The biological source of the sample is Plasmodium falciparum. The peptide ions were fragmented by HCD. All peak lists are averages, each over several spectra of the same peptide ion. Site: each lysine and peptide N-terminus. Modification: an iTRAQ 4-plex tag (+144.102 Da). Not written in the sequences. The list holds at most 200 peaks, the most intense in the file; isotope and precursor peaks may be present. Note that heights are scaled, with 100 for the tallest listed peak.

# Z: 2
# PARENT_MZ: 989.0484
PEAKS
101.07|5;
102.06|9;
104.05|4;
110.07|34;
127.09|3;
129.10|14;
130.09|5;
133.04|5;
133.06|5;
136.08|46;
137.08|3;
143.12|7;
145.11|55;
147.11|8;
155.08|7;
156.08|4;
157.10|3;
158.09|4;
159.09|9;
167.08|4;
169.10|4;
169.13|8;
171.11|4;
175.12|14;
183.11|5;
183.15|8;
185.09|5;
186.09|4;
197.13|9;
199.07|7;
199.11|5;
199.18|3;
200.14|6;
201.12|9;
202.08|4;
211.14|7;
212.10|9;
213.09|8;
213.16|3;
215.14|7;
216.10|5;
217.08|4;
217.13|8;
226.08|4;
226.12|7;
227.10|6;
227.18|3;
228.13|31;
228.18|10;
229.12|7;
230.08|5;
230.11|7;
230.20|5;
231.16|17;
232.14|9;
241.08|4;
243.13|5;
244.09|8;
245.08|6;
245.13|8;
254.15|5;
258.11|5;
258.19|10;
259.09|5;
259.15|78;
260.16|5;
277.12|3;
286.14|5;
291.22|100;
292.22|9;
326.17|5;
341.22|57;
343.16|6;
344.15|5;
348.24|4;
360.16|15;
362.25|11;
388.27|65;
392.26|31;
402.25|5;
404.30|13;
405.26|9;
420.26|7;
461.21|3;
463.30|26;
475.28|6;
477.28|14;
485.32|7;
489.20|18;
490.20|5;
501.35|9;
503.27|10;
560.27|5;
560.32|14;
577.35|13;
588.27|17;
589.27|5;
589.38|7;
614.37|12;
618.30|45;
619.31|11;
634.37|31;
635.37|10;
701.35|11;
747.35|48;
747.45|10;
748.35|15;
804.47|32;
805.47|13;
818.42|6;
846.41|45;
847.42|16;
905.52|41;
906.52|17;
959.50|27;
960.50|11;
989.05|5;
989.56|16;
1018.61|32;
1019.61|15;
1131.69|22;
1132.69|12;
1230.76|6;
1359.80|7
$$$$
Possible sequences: {"NPFDEVIITGLGNATK": "99%"}
Modifications: only the fixed ones; Formula: C83[13C]6H145N21[15N]2O27; Calculated monoisotopic mass: 1976.0822 Da; Bonds covered: 14 of 15; Protein: Endonuclease ALBA3 (ALBA3, Q8IJX8); Protein positions: 42-57; Residues the ladder does not order: P2-F3
Ions assigned: 102.06 -> E immonium, 143.12 -> internal-GL-CO, 145.11 -> intact tag, 158.09 -> internal-NA-CO, 171.11 -> internal-GL, 186.09 -> internal-NA, 197.13 -> internal-IT-H2O, 199.18 -> internal-II-CO, 201.12 -> internal-EV-CO, 213.16 -> internal-VI, 215.14 -> internal-IT, 217.08 -> internal-DE-CO, 217.13 -> internal-PF-CO, 227.18 -> internal-II, 228.13 -> internal-GLG, 229.12 -> internal-EV, 231.16 -> a1, 245.08 -> internal-DE, 245.13 -> internal-PF, 259.15 -> b1, 260.16 -> b1 iso1, 291.22 -> y1, 292.22 -> y1 iso1, 344.15 -> internal-DEV, 360.16 -> internal-PFD, 392.26 -> y2, 463.30 -> y3, 475.28 -> a3, 489.20 -> internal-PFDE, 490.20 -> internal-PFDE iso1, 503.27 -> b3, 560.32 -> y4-NH3, 577.35 -> y4, 588.27 -> internal-PFDEV, 589.27 -> internal-PFDEV iso1, 618.30 -> b4, 619.31 -> b4 iso1, 634.37 -> y5, 635.37 -> y5 iso1, 701.35 -> internal-PFDEVI, 747.35 -> b5, 747.45 -> y6, 748.35 -> b5 iso1, 804.47 -> y7, 805.47 -> y7 iso1, 818.42 -> a6, 846.41 -> b6, 847.42 -> b6 iso1, 905.52 -> y8, 906.52 -> y8 iso1, 959.50 -> b7, 960.50 -> b7 iso1, 989.05 -> prec++, 1018.61 -> y9, 1019.61 -> y9 iso1, 1131.69 -> y10, 1132.69 -> y10 iso1, 1230.76 -> y11, 1359.80 -> y12